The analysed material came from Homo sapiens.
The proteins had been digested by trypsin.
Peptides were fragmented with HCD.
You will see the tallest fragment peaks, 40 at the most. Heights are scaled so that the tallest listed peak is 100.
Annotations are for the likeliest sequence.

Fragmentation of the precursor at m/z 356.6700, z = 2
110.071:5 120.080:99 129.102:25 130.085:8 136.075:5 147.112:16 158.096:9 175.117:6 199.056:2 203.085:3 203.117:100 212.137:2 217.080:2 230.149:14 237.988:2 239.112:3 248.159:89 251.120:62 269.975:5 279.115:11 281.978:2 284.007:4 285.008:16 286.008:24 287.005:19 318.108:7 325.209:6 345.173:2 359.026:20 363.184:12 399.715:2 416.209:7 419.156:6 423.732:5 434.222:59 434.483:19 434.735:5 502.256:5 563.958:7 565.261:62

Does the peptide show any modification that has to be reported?
Modifications to report: none.

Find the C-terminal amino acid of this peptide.
Lysine, written K.

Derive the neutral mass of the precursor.
That works out to 711.325 Da: (m/z − 1.00728) × 2.

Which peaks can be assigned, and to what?
120.080	imm(F)
129.102	y1-H2O
130.085	y1-NH3
147.112	y1
203.085	internal MA
217.080	internal DT
230.149	y2-H2O
248.159	y2
251.120	a2
279.115	b2
318.108	internal MAD
345.173	y3-H2O
363.184	y3
416.209	y4-H2O
419.156	internal MADT
434.222	y4
565.261	y5

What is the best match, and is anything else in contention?
  FMADTK, probability 99%

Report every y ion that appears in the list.
y1, y2, y3, y4 and y5.

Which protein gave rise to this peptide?
Flotillin-2 (FLOT2, Q14254), residues 206 to 211.